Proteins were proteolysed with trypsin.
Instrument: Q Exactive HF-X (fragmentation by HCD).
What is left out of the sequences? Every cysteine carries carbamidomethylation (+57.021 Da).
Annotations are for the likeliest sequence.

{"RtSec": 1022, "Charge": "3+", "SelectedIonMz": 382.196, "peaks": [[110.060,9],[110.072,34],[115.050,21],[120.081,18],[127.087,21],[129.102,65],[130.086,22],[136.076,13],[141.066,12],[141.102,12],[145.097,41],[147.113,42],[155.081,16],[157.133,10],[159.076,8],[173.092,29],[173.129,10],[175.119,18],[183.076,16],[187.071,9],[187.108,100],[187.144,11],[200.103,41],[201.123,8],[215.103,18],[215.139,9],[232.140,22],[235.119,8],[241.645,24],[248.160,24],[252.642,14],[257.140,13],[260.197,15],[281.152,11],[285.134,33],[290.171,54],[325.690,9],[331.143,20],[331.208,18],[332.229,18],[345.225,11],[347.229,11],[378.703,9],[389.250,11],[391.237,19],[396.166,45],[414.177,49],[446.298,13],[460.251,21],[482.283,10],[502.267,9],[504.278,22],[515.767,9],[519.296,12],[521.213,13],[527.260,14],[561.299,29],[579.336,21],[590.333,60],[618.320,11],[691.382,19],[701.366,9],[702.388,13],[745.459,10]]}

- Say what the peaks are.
  110.07: immonium H
120.08: immonium F
129.10: y1-H2O
130.09: y1-NH3
147.11: y1
252.64: y3^2+
257.14: a2
281.15: y4^2+
285.13: b2
389.25: y2
396.17: b3-H2O
414.18: b3
504.28: y3
527.26: b4
561.30: y4
618.32: y5

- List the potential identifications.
  1. HFELGGDK[GG]K | 0.99
Probable second peptide in the scan: ATAQMLK (2+), giving b2 173.09, y2 260.20, y3 391.24, y4 519.30, y5 590.33, y6 691.38